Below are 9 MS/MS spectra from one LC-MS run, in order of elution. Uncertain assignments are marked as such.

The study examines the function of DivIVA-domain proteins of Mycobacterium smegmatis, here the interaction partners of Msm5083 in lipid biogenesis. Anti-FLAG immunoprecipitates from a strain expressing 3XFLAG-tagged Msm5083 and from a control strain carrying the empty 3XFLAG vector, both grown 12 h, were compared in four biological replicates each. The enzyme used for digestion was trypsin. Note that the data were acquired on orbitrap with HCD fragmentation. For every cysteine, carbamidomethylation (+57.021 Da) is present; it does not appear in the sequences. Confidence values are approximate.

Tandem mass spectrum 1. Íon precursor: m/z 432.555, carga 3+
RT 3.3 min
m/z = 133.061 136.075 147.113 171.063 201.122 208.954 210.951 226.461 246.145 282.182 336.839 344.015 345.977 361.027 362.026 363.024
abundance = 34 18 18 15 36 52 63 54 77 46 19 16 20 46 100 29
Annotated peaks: -
Rank 1: none found

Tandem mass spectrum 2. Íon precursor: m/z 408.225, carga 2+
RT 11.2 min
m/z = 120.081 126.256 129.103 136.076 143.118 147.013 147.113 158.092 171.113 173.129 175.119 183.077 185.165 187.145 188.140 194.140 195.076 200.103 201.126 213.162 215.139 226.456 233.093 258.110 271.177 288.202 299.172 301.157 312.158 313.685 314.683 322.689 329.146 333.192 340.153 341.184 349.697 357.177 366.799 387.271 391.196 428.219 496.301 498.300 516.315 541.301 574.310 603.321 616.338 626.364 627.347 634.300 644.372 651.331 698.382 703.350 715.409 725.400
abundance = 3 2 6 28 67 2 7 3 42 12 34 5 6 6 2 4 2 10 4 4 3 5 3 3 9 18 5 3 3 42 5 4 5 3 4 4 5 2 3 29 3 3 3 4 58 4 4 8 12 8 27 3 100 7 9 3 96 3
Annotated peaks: -
Rank 1: unidentified

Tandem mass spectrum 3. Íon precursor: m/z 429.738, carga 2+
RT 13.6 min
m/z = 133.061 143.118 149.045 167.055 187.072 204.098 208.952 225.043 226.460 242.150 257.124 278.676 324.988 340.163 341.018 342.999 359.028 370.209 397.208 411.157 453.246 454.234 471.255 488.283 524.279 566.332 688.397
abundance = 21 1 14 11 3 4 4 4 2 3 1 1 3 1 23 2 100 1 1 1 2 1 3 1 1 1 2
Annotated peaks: -
Rank 1: no peptide assigned

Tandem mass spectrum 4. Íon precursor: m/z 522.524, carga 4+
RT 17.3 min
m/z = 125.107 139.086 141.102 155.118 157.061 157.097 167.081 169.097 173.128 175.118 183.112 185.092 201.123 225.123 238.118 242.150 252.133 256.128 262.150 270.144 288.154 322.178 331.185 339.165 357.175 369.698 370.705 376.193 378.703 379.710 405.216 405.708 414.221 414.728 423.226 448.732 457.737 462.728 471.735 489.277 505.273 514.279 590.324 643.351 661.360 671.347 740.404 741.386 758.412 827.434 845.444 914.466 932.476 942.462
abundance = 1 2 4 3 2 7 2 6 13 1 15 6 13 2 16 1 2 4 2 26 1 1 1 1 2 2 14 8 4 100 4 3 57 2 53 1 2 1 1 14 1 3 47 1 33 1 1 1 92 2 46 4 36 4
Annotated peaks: -
Rank 1: unknown
Seems to contain ions of: LSSPATLNSR, 2+, precursor 523.28. Ions: 175.12 = y1, 201.12 = b2, 262.15 = y2, 288.15 = b3, 376.19 = y3, 489.28 = y4, 590.32 = y5, 661.36 = y6, 758.41 = y7, 845.44 = y8, 932.48 = y9

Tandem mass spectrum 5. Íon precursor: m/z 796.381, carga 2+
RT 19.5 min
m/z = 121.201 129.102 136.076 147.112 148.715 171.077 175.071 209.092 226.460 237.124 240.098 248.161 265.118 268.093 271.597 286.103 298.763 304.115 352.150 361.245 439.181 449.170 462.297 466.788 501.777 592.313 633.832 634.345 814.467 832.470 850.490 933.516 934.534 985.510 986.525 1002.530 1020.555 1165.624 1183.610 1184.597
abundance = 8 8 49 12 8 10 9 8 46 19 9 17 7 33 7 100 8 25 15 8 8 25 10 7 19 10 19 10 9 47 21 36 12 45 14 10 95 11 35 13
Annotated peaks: -
Rank 1: unknown

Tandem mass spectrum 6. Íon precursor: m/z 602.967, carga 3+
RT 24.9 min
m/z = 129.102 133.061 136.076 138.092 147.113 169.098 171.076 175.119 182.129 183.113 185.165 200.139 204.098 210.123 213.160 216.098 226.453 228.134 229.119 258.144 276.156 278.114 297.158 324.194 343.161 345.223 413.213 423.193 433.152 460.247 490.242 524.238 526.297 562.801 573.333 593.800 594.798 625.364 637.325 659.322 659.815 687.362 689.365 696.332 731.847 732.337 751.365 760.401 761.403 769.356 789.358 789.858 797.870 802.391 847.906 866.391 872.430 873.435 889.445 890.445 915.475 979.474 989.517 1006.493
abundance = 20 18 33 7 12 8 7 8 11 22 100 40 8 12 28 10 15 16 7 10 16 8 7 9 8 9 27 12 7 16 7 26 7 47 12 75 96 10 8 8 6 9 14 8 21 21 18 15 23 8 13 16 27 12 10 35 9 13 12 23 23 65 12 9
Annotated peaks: -
Rank 1: unknown
Seems to contain ions of: QVLDNLTM[Oxidation]EK, 2+, precursor 603.81. Ions: 147.11 = y1, 228.13 = b2, 276.16 = y2, 423.19 = y3, 524.24 = y4, 637.33 = y5, 751.37 = y6, 866.39 = y7, 979.47 = y8

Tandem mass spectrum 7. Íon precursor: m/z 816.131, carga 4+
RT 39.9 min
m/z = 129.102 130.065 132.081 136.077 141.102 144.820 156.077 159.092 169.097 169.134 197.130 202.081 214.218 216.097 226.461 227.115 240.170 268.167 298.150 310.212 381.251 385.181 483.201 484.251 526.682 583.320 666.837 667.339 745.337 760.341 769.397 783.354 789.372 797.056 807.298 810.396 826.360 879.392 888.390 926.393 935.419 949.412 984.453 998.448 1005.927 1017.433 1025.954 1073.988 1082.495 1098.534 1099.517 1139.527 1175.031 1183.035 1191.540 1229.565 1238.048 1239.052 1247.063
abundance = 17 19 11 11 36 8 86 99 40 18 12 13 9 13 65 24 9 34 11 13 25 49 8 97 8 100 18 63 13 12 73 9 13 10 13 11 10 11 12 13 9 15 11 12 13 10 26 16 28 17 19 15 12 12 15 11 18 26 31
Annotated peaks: -
Rank 1: no peptide assigned

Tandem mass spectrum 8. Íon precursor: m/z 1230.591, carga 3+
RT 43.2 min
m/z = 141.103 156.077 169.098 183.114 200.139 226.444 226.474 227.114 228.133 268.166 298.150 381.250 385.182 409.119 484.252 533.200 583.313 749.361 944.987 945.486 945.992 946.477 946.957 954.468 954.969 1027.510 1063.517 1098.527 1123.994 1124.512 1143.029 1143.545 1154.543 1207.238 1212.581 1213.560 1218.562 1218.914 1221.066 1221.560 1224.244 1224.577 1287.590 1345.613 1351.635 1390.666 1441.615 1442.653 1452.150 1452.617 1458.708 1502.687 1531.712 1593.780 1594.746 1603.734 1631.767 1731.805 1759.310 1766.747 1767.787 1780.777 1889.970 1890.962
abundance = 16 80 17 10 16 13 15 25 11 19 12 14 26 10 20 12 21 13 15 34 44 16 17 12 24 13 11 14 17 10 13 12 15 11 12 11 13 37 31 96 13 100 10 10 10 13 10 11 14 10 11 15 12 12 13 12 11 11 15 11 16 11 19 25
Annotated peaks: -
Rank 1: no peptide assigned

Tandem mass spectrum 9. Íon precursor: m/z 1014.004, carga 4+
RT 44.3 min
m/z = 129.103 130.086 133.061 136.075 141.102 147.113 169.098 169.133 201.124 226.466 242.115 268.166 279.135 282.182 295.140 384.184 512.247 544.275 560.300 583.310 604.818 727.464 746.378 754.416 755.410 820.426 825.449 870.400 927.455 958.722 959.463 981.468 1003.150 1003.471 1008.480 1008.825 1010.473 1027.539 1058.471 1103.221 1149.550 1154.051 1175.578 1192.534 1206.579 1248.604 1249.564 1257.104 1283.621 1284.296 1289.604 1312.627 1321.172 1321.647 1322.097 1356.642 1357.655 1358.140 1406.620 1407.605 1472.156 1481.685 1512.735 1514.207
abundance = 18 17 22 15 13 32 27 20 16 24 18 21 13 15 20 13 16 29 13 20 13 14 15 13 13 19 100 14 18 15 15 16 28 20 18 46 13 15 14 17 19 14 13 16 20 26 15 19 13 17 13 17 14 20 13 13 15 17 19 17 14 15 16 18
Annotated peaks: -
Rank 1: no reliable match